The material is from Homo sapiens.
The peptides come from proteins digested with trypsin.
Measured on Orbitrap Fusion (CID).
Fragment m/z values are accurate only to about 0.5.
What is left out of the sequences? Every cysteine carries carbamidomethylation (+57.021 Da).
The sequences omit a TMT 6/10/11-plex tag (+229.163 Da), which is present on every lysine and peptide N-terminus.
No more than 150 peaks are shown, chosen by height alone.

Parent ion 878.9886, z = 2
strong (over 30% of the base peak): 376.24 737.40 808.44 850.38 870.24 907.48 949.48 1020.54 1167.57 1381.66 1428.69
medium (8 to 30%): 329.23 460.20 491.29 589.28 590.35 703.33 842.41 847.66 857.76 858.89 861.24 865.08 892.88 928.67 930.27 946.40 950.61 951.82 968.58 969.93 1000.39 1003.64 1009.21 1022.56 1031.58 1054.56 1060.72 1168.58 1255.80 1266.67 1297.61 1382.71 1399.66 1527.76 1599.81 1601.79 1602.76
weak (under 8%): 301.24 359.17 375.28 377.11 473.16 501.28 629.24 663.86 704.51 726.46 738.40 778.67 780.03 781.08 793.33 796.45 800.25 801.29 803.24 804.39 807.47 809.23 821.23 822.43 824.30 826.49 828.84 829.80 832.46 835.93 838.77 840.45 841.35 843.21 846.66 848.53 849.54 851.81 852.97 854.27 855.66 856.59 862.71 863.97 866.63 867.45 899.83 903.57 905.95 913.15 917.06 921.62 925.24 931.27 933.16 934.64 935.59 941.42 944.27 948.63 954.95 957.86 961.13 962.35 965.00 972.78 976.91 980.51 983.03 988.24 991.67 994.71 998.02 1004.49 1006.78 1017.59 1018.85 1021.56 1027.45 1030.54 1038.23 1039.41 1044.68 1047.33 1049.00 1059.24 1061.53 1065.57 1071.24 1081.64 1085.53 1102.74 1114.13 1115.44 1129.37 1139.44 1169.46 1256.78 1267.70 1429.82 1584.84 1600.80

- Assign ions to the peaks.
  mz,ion
301.24,a1
329.23,b1
359.17,y1-NH3
376.24,y1
377.11,y1 13C
460.20,b2
491.29,y2
589.28,b3
590.35,y3
703.33,b4
704.51,b4 13C
737.40,y4
738.40,y4 13C
808.44,y5
822.43,a5
832.46,b5-H2O
850.38,b5
870.24,precursor-H2O++
907.48,y6
949.48,b6
950.61,b6 13C
1020.54,b7
1021.56,b7 13C
1054.56,y7
1167.57,b8
1168.58,y8
1169.46,y8 13C
1266.67,b9
1267.70,b9 13C
1297.61,y9
1381.66,b10
1382.71,b10 13C
1428.69,y10
1429.82,y10 13C

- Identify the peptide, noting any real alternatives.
  VMENFVAFVDK
ID confidence: high

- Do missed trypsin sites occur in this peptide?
  Missed cleavages: none.

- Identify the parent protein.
  Albumin (ALB, P02769, Bos taurus), residues 570 to 580.

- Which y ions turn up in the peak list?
  y1, y2, y3, y4, y5, y6, y7, y8, y9 and y10.

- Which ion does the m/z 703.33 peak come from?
  m/z 703.33 is identified as b4, representing the first 4 residues (VMEN), charge 1+.